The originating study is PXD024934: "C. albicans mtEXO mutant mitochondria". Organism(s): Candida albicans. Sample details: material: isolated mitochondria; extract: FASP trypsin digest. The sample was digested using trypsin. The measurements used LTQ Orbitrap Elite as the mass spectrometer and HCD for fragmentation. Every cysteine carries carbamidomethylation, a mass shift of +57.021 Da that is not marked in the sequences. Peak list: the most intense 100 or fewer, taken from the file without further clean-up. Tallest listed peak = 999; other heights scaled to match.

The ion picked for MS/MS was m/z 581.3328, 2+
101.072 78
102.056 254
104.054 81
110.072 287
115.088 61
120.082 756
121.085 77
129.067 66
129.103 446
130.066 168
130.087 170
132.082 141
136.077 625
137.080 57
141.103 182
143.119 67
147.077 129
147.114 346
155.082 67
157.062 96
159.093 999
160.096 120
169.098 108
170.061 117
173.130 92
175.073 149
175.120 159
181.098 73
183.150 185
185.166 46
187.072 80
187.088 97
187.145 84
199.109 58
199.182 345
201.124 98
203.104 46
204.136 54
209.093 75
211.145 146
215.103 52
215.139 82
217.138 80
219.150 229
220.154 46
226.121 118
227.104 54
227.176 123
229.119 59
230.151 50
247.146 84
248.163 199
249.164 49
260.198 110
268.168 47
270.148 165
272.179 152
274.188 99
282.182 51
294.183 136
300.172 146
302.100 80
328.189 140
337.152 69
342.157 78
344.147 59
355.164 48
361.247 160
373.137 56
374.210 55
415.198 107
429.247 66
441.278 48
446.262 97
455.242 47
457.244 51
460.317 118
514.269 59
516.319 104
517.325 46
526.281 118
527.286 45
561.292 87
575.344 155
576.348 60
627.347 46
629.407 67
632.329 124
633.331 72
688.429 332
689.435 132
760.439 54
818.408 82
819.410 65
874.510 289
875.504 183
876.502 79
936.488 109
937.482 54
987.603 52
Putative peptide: SSLWLDVLTK (confident)
Monoisotopic mass: 1160.6441 Da
Cleavages seen: 8 of 9
From protein: PhoD-like phosphatase domain-containing protein (CAALFM_C504950CA, A0A1D8PP33)
Protein positions: 195-204
Taxon: Candida albicans
Order not shown by the fragments: none
Peak annotations:
ion	m/z
y1-H2O	129.103
y1-NH3	130.087
a2	147.077
y1	147.114
b2-H2O	157.062
imm. W	159.093
imm. W M+1	160.096
b2	175.073
y2-H2O	230.151
y2	248.163
y2 M+1	249.164
b3-H2O	270.148
int LDV	328.189
y3	361.247
int WLD	415.198
y7-NH3^2+	429.247
y4	460.317
int WLDV	514.269
y5	575.344
y5 M+1	576.348
y6	688.429
y6 M+1	689.435
y7	874.510
y8	987.603
Further peaks fit a co-eluting peptide: FVAPLYTEWADGEIK (3+, m/z 580.30): b2 247.146, y2 260.198, y4 446.262, y5 561.292, y6 632.329, y7 818.408